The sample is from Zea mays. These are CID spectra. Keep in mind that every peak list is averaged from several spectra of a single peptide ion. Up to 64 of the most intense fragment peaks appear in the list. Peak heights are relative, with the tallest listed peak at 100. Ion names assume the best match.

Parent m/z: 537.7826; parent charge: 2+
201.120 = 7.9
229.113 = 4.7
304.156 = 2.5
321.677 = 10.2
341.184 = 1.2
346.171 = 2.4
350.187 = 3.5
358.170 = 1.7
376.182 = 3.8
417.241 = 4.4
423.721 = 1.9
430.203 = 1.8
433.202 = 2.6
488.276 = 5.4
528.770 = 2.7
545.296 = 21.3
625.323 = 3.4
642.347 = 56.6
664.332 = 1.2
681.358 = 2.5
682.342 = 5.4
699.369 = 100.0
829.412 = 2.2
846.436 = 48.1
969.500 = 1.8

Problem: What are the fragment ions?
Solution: 304.156 -> y2+, 417.241 -> y3+, 488.276 -> y4+, 545.296 -> y5+, 642.347 -> y6+, 321.677 -> y6++, 699.369 -> y7+, 350.187 -> y7++, 846.436 -> y8+, 423.721 -> y8++, 229.113 -> b2+, 376.182 -> b3+, 433.202 -> b4+, 625.323 -> y6-NH3+, 681.358 -> y7-H2O+, 682.342 -> y7-NH3+, 341.184 -> y7-H2O++, 829.412 -> y8-NH3+, 358.170 -> b3-H2O+, 201.120 -> a2+, 528.770 -> p-H2O++

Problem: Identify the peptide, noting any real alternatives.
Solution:
1. DLFGPGALER 0.99

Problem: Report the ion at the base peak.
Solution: For m/z 699.369, the assignment is y7+: the last 7 residues (GPGALER), charge 1+.

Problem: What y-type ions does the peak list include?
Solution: y2, y3, y4, y5, y6, y7 and y8.

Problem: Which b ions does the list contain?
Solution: b2, b3 and b4.